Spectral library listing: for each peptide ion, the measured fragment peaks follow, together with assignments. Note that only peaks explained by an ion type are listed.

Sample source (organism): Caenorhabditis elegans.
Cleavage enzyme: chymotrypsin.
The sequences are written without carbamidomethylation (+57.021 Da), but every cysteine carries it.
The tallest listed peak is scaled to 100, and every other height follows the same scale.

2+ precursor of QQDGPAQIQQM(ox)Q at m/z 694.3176
peak 129.066 13 y1-H2O
peak 130.050 20 y1-NH3
peak 147.076 66 y1
peak 226.119 16 internal GPA
peak 230.114 40 y2-CH4SO
peak 239.114 32 b2-H2O
peak 240.098 66 b2-NH3
peak 257.125 30 b2
peak 276.102 31 y2-H2O
peak 294.112 100 y2
peak 297.156 44 internal PAQ
peak 313.188 39 internal AQI
peak 354.141 11 b3-H2O
peak 355.126 23 b3-NH3
peak 358.172 8 y3-CH4SO
peak 370.209 15 internal QIQ
peak 404.161 77 y3-H2O
peak 405.143 11 y3-NH3
peak 411.162 11 b4-H2O
peak 412.148 55 b4-NH3
peak 422.173 24 y3
peak 429.173 10 b4
peak 509.201 28 b5-NH3
peak 532.220 21 y4-H2O
peak 579.255 25 b6-H2O
peak 580.237 38 b6-NH3
peak 597.266 22 b6
peak 663.315 10 y5
peak 707.313 53 b7-H2O
peak 725.322 31 b7
peak 820.395 18 b8-H2O
peak 838.405 13 b8
peak 948.460 24 b9-H2O
peak 1076.510 16 b10-H2O
Est. probability: 99%

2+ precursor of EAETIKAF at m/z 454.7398
peak 102.055 41 a1
peak 120.081 55 immonium F
peak 166.087 64 y1
peak 173.092 61 a2
peak 183.077 54 b2-H2O
peak 201.087 22 b2
peak 237.124 12 y2
peak 302.135 7 a3
peak 312.119 18 b3-H2O
peak 313.224 8 internal IKA
peak 325.223 3 internal TIK-H2O
peak 343.234 6 internal TIK
peak 348.192 4 y3-NH3
peak 365.219 100 y3
peak 413.167 22 b4-H2O
peak 414.272 24 internal TIKA
peak 478.303 22 y4
peak 579.351 11 y5
peak 690.381 7 y6-H2O
peak 725.384 6 b7-H2O
Est. probability: 99%

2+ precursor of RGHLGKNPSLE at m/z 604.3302
peak 148.061 7 y1
peak 157.098 6 internal PS-CO
peak 167.082 8 internal PS-H2O
peak 173.129 4 internal SL-CO
peak 184.108 2 internal NP-CO
peak 185.092 14 internal PS
peak 186.124 1 internal GK
peak 197.104 2 b2-NH3
peak 201.124 6 internal SL
peak 212.103 6 internal NP
peak 214.130 3 b2
peak 251.151 1 internal HL
peak 261.145 17 y2
peak 280.166 11 internal PSL-H2O
peak 281.125 5 internal NPS-H2O
peak 298.177 8 internal PSL
peak 299.136 3 internal NPS
peak 323.195 4 a3
peak 330.167 1 y3-H2O
peak 334.163 3 b3-NH3
peak 348.177 4 y3
peak 351.190 11 b3
peak 412.220 1 internal NPSL
peak 413.252 1 internal LGKN
peak 427.220 4 y4-H2O
peak 445.230 32 y4
peak 559.274 3 y5
peak 632.364 6 b6-NH3
peak 649.391 39 b6
peak 735.438 21 a7
peak 744.391 2 y7
peak 745.423 20 b7-H2O
peak 746.408 18 b7-NH3
peak 763.434 100 b7
peak 843.461 10 b8-NH3
peak 860.487 10 b8
peak 919.524 10 a9
peak 929.508 4 b9-H2O
peak 947.519 28 b9
peak 1032.609 27 a10
peak 1060.604 26 b10
Est. probability: 99%